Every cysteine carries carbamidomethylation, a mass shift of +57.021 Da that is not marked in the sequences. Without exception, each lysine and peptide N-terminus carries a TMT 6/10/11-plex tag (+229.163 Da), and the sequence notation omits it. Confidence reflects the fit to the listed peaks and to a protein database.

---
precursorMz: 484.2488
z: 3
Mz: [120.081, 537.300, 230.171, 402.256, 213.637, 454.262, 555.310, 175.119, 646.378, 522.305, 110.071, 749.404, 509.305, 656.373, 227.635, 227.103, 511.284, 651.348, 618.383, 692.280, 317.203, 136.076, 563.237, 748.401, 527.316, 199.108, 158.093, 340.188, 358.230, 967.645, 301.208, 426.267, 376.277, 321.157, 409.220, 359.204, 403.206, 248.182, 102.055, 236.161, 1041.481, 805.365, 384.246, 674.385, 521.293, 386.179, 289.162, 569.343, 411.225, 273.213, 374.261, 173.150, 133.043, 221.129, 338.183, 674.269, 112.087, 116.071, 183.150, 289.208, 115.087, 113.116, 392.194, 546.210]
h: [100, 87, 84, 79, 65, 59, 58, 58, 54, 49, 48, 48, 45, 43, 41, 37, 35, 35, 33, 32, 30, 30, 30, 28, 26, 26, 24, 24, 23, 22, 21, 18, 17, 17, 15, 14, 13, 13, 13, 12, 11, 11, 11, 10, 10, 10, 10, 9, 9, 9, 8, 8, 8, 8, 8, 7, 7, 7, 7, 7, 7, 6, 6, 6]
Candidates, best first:
1. ATPFIECNGGR	near certain, 99%
Molecular formula: C59[13C]4H100N17[15N]O19S
Calculated monoisotopic mass: 1449.7237 Da
Share of listed intensity explained: 37%
Cleavages seen: 8 of 10
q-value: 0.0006
Protein match: Collagen alpha-2(IV) chain (COL4A2, P08572)
Protein positions: 1652-1662
Organism: Homo sapiens
Neutral mass: 1449.725 Da
Fragment annotation:
102.055	imm. E
112.087	imm. R-NH3
120.081	imm. F
133.043	imm. C(cam)
158.093	y1-NH3
175.119	y1
230.171	cleaved tag
273.213	a1
289.162	y3
301.208	b1
374.261	a2
384.246	b2-H2O
386.179	y4-NH3
402.256	b2
403.206	y4
546.210	y5-NH3
563.237	y5
618.383	a4
646.378	b4
674.269	y6-H2O
692.280	y6
805.365	y7

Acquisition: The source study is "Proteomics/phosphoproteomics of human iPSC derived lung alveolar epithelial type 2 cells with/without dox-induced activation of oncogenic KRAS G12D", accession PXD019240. The specimen is from Homo sapiens. Sample details: strain: iPSC line with NKX2-1 GFP and SFTPC tdTomato reporters; material: iPSC-derived alveolar epithelial type 2 cells; genotype: doxycycline-inducible KRAS G12D in AAVS1; extract: whole proteome; tmt mix: doxycycline vs vehicle. The protease used was trypsin. For these measurements the instrument was Q Exactive HF-X. The software merged each recognised isotope cluster into one peak at charge 1.